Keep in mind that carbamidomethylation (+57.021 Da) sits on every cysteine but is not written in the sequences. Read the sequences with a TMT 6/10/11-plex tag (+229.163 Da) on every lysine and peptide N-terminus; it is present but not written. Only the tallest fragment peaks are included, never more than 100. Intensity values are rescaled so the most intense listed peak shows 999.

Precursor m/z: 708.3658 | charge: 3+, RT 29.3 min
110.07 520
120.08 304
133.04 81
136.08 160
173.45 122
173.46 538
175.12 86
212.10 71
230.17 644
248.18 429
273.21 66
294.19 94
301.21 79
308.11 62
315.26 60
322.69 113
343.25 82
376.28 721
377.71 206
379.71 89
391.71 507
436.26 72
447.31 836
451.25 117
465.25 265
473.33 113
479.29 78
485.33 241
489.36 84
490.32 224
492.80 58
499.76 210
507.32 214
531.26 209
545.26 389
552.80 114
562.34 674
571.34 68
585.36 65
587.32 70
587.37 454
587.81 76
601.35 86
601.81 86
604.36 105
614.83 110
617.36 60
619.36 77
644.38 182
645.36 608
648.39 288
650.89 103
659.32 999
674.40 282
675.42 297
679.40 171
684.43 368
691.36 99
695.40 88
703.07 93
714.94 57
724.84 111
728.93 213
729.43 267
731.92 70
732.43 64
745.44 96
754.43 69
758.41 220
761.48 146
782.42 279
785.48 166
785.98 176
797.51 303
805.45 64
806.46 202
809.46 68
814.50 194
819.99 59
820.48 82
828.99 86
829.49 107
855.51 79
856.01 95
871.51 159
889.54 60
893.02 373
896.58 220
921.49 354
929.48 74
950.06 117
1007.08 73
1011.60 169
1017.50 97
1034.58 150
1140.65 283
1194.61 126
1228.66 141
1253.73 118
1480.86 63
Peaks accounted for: immonium H = 110.07 | immonium F = 120.08 | immonium C(cam) = 133.04 | intact tag = 230.17 | a1 = 273.21 | b1 = 301.21 | int(FC) = 308.11 | y1 = 376.28 | b5++ = 391.71 | y2 = 447.31 | b6++ = 465.25 | b3 = 485.33 | b7++ = 545.26 | y3 = 562.34 | b8++ = 601.81 | a4 = 617.36 | b4 = 645.36 | b9++ = 659.32 | y4 = 675.42 | b10++ = 724.84 | a5 = 754.43 | b5 = 782.42 | y5 = 806.46 | y6 = 921.49 | b6 = 929.48 | y7 = 1034.58 | y8 = 1194.61
Likeliest peptide: AALCHFCIDMLN(deam)AK
Certainty: very high
Modifications: deamidation on N12
Monoisotopic mass: 2122.0779 Da
Backbone bonds with an ion: 12 of 13
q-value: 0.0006
Protein's organism: Homo sapiens

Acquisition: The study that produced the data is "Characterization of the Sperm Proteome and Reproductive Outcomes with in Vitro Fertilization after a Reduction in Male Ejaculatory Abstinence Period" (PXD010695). Sample origin: Homo sapiens. Sample details: material: sperm from semen; clinical group: normal. Cleaved with trypsin. Fragment spectra were generated by HCD and measured on Orbitrap Fusion.